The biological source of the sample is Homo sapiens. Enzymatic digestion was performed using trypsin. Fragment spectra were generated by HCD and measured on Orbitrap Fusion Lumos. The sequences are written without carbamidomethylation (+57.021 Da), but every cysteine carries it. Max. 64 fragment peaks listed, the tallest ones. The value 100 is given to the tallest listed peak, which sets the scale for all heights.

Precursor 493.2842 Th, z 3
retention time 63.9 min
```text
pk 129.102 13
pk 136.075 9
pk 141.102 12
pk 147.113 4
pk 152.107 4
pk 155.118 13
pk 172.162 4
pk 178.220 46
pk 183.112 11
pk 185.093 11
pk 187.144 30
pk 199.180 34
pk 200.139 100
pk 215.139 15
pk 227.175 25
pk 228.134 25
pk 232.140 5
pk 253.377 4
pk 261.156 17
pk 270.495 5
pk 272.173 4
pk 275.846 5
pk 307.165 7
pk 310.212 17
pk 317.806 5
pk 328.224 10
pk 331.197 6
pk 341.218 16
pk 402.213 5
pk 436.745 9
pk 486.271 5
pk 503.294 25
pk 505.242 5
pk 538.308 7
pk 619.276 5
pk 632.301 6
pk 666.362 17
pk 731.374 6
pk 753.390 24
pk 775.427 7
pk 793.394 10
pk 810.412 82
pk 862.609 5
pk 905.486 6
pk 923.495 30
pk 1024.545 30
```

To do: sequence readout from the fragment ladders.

A neutral mass of 1476.831 Da follows from the precursor at m/z 493.2842 with charge 3+.

y-ion ladder, read starting at the C-terminus, from H2O plus a proton (19.018):
y1 147.113: +128.095 = K
y2 261.156: +114.043 = N
y(n) 503.294: +242.138 = possibly E + L/I, or K + N (order not shown)
y(n) 666.362: +163.068 = Y
y(n) 753.390: +87.028 = S
y(n) 810.412: +57.022 = G
y(n) 923.495: +113.083 = L/I
y(n) 1024.545: +101.050 = T
Step from the last y ion to MH+: 453.29 = a stretch of undetermined residues

The b ladder begins at 1.007 (a proton) and is read from the N-terminus:
b2 228.134: +227.127 = possibly A + R, or L/I + N, or Q + V (order not shown)
b3 341.218: +113.084 = L/I

b 341.218 plus y 1024.545 differs from the neutral mass plus two protons by 113.08 = L/I

What the steps support is <227.127>LLTLGSY<242.138>NK; they leave the rest open. Leu and Ile weigh the same, so both are written L.

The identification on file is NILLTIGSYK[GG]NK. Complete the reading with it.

227.127: NI, 227.127 by calculation
242.138: K[GG], 242.138 by calculation
Peptide mass: 1476.830 Da (calculated).

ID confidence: high, 99%
Peak identities: 129.102 y1-H2O, 136.075 imm Y, 147.113 y1, 187.144 int(LT-CO), 199.180 int(IL-CO), 200.139 a2, 215.139 int(LT), 227.175 int(IL), 228.134 b2, 261.156 y2, 310.212 int(LLT-H2O), 328.224 int(LLT), 341.218 b3, 486.271 y3-NH3, 503.294 y3, 666.362 y4, 753.390 y5, 810.412 y6, 905.486 y7-H2O, 923.495 y7, 1024.545 y8